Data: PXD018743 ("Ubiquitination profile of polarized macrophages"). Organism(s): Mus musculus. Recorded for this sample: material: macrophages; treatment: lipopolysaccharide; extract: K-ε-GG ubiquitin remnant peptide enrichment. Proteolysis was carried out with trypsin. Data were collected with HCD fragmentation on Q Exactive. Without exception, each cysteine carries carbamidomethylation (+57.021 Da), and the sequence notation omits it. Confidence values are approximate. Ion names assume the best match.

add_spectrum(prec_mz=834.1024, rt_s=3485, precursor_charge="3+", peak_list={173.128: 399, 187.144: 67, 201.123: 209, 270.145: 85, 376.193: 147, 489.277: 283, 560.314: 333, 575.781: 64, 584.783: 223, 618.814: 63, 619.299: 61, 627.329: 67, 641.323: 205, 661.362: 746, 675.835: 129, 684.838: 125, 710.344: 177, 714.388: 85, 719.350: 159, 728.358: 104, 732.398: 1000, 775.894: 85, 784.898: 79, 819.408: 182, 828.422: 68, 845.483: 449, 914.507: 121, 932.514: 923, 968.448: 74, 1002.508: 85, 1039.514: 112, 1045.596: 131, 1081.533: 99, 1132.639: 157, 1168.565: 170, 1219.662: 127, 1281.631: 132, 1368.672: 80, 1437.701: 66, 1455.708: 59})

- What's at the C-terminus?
  Arginine, R.

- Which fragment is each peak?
  173.128 a2 | 201.123 b2 | 376.193 y3 | 489.277 y4 | 560.314 y5 | 575.781 b10-H2O(2+) | 584.783 b10(2+) | 641.323 b11(2+) | 661.362 y6 | 675.835 b12-H2O(2+) | 684.838 b12(2+) | 714.388 y7-H2O | 719.350 b13-H2O(2+) | 728.358 b13(2+) | 732.398 y7 | 775.894 b14-H2O(2+) | 784.898 b14(2+) | 819.408 b15-H2O(2+) | 828.422 b15(2+) | 845.483 y8 | 914.507 y9-H2O | 932.514 y9 | 1039.514 b9 | 1045.596 y10 | 1132.639 y11 | 1168.565 b10 | 1219.662 y12 | 1281.631 b11 | 1368.672 b12 | 1437.701 b13-H2O | 1455.708 b13

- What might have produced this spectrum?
  TVK[GG]ESHGSVELSSLSLATAINSR - very strong

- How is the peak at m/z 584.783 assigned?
  m/z 584.783 is labelled b10(2+), which refers to the first 10 residues (TVKESHGSVE), charge 2+.

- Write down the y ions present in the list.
  y3, y4, y5, y6, y7, y8, y9, y10, y11 and y12.

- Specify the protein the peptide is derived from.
  E3 ubiquitin-protein ligase RNF213 (Rnf213, E9Q555), residues 1484 to 1506.